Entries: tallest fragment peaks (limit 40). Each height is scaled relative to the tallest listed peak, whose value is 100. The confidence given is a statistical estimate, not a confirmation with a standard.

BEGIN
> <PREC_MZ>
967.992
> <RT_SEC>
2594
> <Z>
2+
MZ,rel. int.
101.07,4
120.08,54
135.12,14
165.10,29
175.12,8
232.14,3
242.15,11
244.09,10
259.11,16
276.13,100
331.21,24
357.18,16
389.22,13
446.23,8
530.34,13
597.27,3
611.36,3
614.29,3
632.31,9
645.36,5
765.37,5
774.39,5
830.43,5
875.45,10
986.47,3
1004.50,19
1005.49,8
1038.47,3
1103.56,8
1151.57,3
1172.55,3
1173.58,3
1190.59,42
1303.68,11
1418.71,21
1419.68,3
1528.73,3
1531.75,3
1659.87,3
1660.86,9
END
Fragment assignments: y4 (530.34), y5 (645.36), y6 (774.39), y7 (875.45), y8 (1004.50), y9 (1103.56), y10 (1190.59), y11 (1303.68), y12 (1418.71), y14 (1659.87), y14++ (830.43), b2 (276.13), b3 (389.22), b5 (632.31), y1-H2O (135.12), y8-H2O (986.47), y10-NH3 (1173.58), y13-H2O (1528.73), y13-NH3++ (765.37), b2-NH3 (259.11), b5-H2O (614.29), int(QI) (242.15), int(QD) (244.09), int(IQD) (357.18), immonium Q (101.07), immonium F (120.08)
Top candidate: FQIQDISVETEDNK[Label:13C(6)]EK[Label:13C(6)] 99%
Mods: a heavy SILAC label on K14 and a heavy SILAC label on K16
Chemical formula: C70[13C]12H131N21O32
Bond coverage: 11 of 15
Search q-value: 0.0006

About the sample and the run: Sample species: Mus musculus. The study asks whether TET1 has catalytic activity-independent functions at bivalent genes in mouse embryonic stem cells by mapping its protein interactome. FLAG-tagged TET1 immunoprecipitates were compared with empty-vector immunoprecipitates by SILAC, in two label-swapped biological replicates. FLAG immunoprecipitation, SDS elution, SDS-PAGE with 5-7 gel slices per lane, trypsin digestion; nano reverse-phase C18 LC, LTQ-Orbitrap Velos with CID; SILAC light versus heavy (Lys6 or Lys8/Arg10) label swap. Sample conditions: material: embryonic stem cells; silac mix: Tet1 FLAG IP (light) vs empty vector IP (heavy). The protease used was trypsin. Measured on LTQ Orbitrap Velos (HCD).